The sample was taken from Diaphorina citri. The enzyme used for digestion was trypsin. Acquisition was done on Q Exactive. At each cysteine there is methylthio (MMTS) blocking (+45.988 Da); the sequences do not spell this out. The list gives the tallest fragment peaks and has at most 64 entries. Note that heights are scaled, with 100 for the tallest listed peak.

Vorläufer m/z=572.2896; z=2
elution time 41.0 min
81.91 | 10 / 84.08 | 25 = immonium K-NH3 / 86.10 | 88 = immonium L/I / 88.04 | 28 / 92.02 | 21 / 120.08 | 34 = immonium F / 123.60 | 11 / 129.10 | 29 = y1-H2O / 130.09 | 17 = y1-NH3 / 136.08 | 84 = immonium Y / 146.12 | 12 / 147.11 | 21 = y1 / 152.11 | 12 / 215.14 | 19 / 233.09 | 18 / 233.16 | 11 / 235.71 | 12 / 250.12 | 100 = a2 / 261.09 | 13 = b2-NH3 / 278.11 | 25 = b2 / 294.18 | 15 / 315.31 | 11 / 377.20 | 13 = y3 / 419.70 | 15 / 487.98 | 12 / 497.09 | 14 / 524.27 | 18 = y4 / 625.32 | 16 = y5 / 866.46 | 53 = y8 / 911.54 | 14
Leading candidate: NYAGLTFSE(me)K
Estimated probability: 90%
Other candidates: none found
Mods: methylation on E9
Elemental formula: C52H78N12O17
Precursor mass error: +3.4 ppm
Intensity explained: 69%
Backbone bonds with an ion: 5 of 9
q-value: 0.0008